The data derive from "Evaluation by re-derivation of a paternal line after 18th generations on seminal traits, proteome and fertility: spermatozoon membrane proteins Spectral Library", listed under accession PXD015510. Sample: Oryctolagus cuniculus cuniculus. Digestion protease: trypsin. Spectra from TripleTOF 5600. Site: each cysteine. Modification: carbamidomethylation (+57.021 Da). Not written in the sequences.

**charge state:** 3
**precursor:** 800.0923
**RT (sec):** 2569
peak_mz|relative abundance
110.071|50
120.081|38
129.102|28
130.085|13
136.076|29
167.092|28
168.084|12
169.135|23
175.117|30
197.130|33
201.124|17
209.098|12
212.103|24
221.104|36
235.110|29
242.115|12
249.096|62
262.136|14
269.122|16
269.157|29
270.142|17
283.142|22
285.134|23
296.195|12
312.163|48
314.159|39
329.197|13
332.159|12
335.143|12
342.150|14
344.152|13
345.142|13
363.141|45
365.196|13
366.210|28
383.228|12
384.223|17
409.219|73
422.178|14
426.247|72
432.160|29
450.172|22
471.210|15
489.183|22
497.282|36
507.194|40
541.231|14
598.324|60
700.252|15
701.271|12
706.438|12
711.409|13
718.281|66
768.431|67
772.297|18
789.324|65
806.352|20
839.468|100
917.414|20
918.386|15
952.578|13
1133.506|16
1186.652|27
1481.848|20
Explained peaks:
- y1 +R, 175.12
- y3 +PG, 329.20
- y4 +P, 426.25
- y5 +A, 497.28
- y6 +T, 598.32
- y7 +L, 711.41
- y8 +G, 768.43
- y9 +A, 839.47
- y12 +SFI, 1186.65
- y15 +PVV, 1481.85
- b2 +(pyro)-QH, 249.10
- b3 +N, 363.14
- b4 +S, 450.17
- b5 +G, 507.19
- b7 +PN, 718.28
- b8 +A, 789.32
- b9 +K, 917.41
- y3-NH3, 312.16
- y4-NH3, 409.22
- b4-H2O, 432.16
- b5-H2O, 489.18
- b7-NH3, 701.27
- b8-NH3, 772.30
- a2, 221.10
- a3, 335.14
- a4, 422.18
- PV internal, 197.13
- PN internal, 212.10
- GPN internal, 269.12
- TAP internal, 270.14
- PVV internal, 296.20
- PVVS internal, 383.23
- imm. H, 110.07
- imm. F, 120.08
First choice: (pyro)-QHNSGPNAKPVVSFIAGLTAPPGR, firm, 99%
Elemental formula: C107H168N32O31
Theoretical neutral mass: 2397.2553 Da
Error: -0.1 ppm
Matched intensity: 69%
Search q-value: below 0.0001
Protein: Succinate--CoA ligase [ADP/GDP-forming] subunit alpha, mitochondrial (SUCLG1, A0A5F9D3I3)
Location: 272-295
Taxon: Oryctolagus cuniculus
Neutral mass: 2397.255 Da
Order taken from the database: Q1-H2, P6-N7, P10-V12, S13-I15, P22-G23